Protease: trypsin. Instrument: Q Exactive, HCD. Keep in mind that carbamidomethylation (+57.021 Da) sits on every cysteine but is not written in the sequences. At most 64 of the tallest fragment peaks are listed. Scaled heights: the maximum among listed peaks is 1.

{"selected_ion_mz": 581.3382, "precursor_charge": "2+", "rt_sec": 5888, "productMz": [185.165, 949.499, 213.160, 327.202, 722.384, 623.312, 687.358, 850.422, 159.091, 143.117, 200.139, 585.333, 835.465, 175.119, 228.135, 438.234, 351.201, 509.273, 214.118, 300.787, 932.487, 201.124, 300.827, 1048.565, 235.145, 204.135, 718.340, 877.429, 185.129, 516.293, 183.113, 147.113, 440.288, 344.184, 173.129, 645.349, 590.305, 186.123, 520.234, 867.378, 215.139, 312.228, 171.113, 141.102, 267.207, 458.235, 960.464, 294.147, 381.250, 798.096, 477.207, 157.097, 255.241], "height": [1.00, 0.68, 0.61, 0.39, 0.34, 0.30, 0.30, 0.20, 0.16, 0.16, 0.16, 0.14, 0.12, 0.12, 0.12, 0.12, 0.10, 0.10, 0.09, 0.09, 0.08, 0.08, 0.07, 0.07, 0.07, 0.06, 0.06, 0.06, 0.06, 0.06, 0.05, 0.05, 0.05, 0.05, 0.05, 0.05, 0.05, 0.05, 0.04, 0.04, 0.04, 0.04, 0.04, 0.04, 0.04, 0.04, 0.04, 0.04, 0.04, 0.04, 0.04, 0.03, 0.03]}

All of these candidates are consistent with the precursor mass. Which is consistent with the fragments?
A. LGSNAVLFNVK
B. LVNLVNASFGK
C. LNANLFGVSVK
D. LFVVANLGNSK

Choice B (LVNLVNASFGK). Totals of matched b and y ions: 3 for A, 13 for B, 3 for C and 2 for D.

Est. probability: 99%
Fragment annotation:
147.113,y1
185.165,a2
186.123,y2-H2O
200.139,int(NL-CO)
204.135,y2
213.160,b2
214.118,int(VN)
228.135,int(NL)
327.202,b3
351.201,y3
438.234,y4
440.288,b4
509.273,y5
623.312,y6
722.384,y7
835.465,y8
932.487,y9-NH3
949.499,y9
1048.565,y10